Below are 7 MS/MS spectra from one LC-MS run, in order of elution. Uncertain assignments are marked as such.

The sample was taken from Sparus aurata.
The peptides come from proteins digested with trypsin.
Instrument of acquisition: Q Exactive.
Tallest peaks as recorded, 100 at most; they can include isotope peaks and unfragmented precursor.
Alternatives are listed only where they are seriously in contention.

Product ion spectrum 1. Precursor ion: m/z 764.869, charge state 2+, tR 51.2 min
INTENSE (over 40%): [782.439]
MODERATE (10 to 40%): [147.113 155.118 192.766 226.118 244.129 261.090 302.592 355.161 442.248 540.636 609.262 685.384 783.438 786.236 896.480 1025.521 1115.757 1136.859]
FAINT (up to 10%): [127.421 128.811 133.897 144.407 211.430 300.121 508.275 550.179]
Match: GSVMEENPPEALQK
Probability correct: 0.90
Modified residues: none; Share of listed intensity explained: 60%; Source protein: Glycogen debranching enzyme (AGL, A0A671UFB2); Observed mass: 1527.723 Da
Ion assignments:
147.113	y1
685.384	y6
782.439	y7
896.480	y8
1025.521	y9
244.129	b3
226.118	b3-18
261.090	internal ME
508.275	internal PPEAL
783.438	y7+i

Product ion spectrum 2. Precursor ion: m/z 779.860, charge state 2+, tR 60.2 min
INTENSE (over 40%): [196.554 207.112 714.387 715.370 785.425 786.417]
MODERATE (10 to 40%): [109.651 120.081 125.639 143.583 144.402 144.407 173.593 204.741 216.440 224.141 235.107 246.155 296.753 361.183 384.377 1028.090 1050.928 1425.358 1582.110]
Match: SFSSNSYAGPSIN(deam)AR
Probability correct: 0.55
Other possibilities: SFSSN(deam)SYAGPSINAR (0.25); none of these (0.20)
The peaks do not settle the modification site.
Observed mass: 1557.705 Da
Ion assignments for the first candidate:
246.155	y2
361.183	y3
715.370	y7
786.417	y8
235.107	b2
207.112	a2
120.081	imm(F)

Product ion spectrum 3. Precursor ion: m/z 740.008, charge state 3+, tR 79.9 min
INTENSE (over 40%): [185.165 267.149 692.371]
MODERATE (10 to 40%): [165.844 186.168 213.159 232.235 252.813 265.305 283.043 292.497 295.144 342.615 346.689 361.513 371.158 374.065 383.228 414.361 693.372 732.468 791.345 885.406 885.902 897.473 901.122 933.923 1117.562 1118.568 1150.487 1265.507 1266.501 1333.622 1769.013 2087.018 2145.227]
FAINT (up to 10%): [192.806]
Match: FFGPGSEYDTPVNN(deam)PYREK
Probability correct: 0.70
Other possibilities: FFGPGSEYDTPVN(deam)NPYREK (0.15)
The peaks do not settle the modification site.
Source protein: Selenoprotein J (selenoj, A0A671Y2R8); Observed mass: 2217.002 Da
Ion assignments for the first candidate:
692.371	y5
346.689	y5^2
1117.562	y9
885.406	y15^2
933.923	y16^2
295.144	b2
267.149	a2
371.158	internal PGSE
693.372	y5+i
885.902	y15^2+i
1118.568	y9+i

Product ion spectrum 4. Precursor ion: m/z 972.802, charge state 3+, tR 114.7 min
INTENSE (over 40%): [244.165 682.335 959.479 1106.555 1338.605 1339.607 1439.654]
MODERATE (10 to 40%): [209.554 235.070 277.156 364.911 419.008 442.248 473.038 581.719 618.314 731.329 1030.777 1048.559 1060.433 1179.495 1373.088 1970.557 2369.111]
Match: ALEEGLRAAHGEEITPEDVMSAAMYPK via the M+1 peak
Probability correct: 0.60
Other possibilities: none of these (0.40)
Observed mass: 2915.384 Da (M+1 peak)
Ion assignments:
244.165	y2
1338.605	y12
1439.654	y13
1048.559	b10
682.335	b13^2
1339.607	y12+i

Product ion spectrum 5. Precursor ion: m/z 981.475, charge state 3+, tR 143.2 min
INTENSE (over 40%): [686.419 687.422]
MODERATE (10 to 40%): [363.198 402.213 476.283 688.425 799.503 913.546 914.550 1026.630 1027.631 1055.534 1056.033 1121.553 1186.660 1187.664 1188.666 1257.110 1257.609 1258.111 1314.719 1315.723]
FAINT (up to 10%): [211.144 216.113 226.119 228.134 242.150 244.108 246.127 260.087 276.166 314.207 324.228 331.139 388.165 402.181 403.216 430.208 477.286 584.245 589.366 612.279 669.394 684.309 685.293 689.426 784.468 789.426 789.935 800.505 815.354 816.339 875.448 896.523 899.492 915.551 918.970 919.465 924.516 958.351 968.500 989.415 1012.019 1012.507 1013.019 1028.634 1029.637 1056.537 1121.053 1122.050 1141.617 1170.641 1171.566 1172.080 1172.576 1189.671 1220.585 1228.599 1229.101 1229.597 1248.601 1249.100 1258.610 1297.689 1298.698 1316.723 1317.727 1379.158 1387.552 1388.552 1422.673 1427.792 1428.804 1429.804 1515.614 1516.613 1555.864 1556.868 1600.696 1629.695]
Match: VSGWGNTMSSVSGDQLQC(cam)LNIPILSTR, carrying a sodium ion in place of a proton (+21.982 Da) at an undetermined site
Probability correct: 0.90
Observed mass: 2941.403 Da
Ion assignments:
276.166	y2
363.198	y3
476.283	y4
589.366	y5
686.419	y6
799.503	y7
913.546	y8
1026.630	y9
1186.660	y10
1314.719	y11
1427.792	y12
1555.864	y13
875.448	y15^2
918.970	y16^2
968.500	y17^2
1012.019	y18^2
1055.534	y19^2
1121.053	y20^2
1171.566	y21^2
1228.599	y22^2
1257.110	y23^2
430.208	b4
1387.552	b14
1515.614	b15
669.394	y6-17
896.523	y8-17
1297.689	y11-17
1248.601	y23-17^2
226.119	b3-18
584.245	b6-17
684.309	b7-18
685.293	b7-17
815.354	b8-18
816.339	b8-17
989.415	b10-18
402.213	a4
211.144	internal IP
216.113	internal GW-28
228.134	internal LN
242.150	internal QL
244.108	internal GW
314.207	internal ILS
324.228	internal IPI
331.139	internal SGW
388.165	internal C(cam)LN
402.181	internal LQC(cam)
403.216	a4+i
477.286	y4+i
687.422	y6+i
688.425	y6+2i
689.426	y6+3i
800.505	y7+i
914.550	y8+i
915.551	y8+2i
919.465	y16^2+i
1027.631	y9+i
1028.634	y9+2i
1029.637	y9+3i
1056.033	y19^2+i
1056.537	y19^2+2i
1121.553	y20^2+i
1122.050	y20^2+2i
1187.664	y10+i
1188.666	y10+2i
1189.671	y10+3i
1229.101	y22^2+i
1229.597	y22^2+2i
1249.100	y23-17^2+i
1257.609	y23^2+i
1258.111	y23^2+2i
1258.610	y23^2+3i
1298.698	y11-17+i
1315.723	y11+i
1316.723	y11+2i
1317.727	y11+3i
1388.552	b14+i
1428.804	y12+i
1429.804	y12+2i
1516.613	b15+i
1556.868	y13+i

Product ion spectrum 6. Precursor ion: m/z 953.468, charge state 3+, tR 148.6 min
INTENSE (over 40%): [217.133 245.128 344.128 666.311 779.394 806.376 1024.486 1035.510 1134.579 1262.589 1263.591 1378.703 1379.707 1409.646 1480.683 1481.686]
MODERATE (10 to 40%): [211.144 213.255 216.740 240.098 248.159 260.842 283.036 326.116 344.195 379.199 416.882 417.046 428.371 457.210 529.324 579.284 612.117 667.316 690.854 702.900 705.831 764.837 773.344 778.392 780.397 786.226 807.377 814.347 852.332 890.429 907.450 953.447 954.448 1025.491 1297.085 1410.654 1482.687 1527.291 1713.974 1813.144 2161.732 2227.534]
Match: C(pyrocam)SILPLSHNQEFAPFVQQLSEAMTK
Probability correct: 0.70
Other possibilities: none of these (0.30)
Observed mass: 2857.382 Da
Ion assignments:
248.159	y2
379.199	y3
579.284	y5
666.311	y6
779.394	y7
907.450	y8
1035.510	y9
1134.579	y10
1378.703	y12
344.128	b3
457.210	b4
1262.589	b11
1409.646	b12
1480.683	b13
890.429	y8-17
326.116	b3-18
211.144	internal LP
217.133	internal PF-28
245.128	internal PF
344.195	internal PFV
667.316	y6+i
780.397	y7+i
1263.591	b11+i
1379.707	y12+i
1410.654	b12+i
1481.686	b13+i
1482.687	b13+2i

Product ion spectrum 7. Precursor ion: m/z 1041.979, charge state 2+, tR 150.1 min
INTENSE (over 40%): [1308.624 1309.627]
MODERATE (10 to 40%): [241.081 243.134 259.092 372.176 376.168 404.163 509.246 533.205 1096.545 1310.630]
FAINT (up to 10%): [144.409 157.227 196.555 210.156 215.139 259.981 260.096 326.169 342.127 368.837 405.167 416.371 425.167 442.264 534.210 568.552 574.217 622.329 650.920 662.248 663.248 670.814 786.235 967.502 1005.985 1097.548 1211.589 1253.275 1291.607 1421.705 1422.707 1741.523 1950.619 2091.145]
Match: C(pyrocam)FIEEIPDETMIIGNYR
Probability correct: 0.70
Other possibilities: none of these (0.30)
Observed mass: 2081.943 Da
Ion assignments:
509.246	y4
622.329	y5
967.502	y8
1096.545	y9
1308.624	y11
1421.705	y12
404.163	b3
533.205	b4
662.248	b5
1291.607	y11-17
376.168	a3
215.139	internal IE-28
241.081	internal EE-18
243.134	internal IE
259.092	internal EE
326.169	internal IPD
342.127	internal PDE
372.176	internal IEE
574.217	internal PDETM
260.096	internal EE+i
405.167	b3+i
534.210	b4+i
663.248	b5+i
1097.548	y9+i
1309.627	y11+i
1310.630	y11+2i
1422.707	y12+i